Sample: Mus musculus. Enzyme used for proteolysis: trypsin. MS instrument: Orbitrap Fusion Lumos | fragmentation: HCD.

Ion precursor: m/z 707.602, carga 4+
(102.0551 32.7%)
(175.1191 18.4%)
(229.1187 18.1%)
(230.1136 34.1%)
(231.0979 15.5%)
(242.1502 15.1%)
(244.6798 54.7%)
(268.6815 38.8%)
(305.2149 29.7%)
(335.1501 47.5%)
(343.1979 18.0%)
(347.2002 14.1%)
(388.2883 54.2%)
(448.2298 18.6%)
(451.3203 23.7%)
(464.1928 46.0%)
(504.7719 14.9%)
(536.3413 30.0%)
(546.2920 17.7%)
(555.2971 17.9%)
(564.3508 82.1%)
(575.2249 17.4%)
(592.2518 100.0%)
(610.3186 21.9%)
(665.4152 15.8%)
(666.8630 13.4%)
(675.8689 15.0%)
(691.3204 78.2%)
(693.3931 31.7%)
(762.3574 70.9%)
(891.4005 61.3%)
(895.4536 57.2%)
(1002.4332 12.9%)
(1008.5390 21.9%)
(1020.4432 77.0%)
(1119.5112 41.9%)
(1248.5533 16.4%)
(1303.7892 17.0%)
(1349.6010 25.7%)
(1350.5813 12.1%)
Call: K[+304.2071]MESDLTQLQTEVEEAVQEC[+57.0215]R
P(correct): 95%
Formula: C110[13C]7H196N30[15N]2O44S2; Calculated mass: 2826.3700 Da; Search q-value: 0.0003; From protein: Myosin-6 (Myh6, Q02566); Position in protein: 1731-1751; Protein's organism: Mus musculus; Measured neutral mass: 2826.379 Da
What each peak is: 102.0551 immonium E | 175.1191 y1 | 229.1187 int. DL | 230.1136 int. TQ | 231.0979 int. TE | 242.1502 int. QL | 305.2149 whole tag | 335.1501 y2 | 343.1979 int. LTQ | 347.2002 b3^2 | 448.2298 b5^2 | 464.1928 y3 | 504.7719 b6^2 | 546.2920 b7-H2O^2 | 555.2971 b7^2 | 564.3508 b2 | 575.2249 y4-NH3 | 592.2518 y4 | 610.3186 b8-H2O^2 | 666.8630 b9-H2O^2 | 675.8689 b9^2 | 691.3204 y5 | 693.3931 b3 | 762.3574 y6 | 891.4005 y7 | 895.4536 b5 | 1002.4332 y8-H2O | 1008.5390 b6 | 1020.4432 y8 | 1119.5112 y9 | 1248.5533 y10 | 1349.6010 y11